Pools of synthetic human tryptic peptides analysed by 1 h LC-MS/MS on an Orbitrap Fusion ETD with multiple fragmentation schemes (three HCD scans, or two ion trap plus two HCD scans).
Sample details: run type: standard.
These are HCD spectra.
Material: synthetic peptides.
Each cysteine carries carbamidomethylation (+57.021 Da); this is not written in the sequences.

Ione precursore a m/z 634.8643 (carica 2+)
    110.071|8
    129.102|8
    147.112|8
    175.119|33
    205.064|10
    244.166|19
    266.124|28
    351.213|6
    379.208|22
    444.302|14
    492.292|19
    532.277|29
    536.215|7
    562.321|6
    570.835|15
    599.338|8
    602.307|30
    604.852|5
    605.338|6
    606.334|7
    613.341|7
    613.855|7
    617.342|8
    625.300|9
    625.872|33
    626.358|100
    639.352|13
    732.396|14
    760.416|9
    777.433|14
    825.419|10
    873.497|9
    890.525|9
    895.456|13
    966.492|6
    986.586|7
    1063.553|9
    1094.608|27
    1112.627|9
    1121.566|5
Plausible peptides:
#1 AGHLLFGELRR [secure]
Modifications: none
Elemental formula: C57H93N19O14
Measured neutral mass: 1267.714 Da
What each peak is:
immonium H 110.071
y1+ 175.119
b3+ 266.124
a4+ 351.213
b4+ 379.208
y3+ 444.302
b5+ 492.292
y9-NH3++ 562.321
y9++ 570.835
y10++ 599.338
y5-NH3+ 613.341
p-NH3++ 626.358
b6+ 639.352
y6-NH3+ 760.416
y6+ 777.433
b8+ 825.419
y7-NH3+ 873.497
y7+ 890.525
y8-NH3+ 986.586
b10+ 1094.608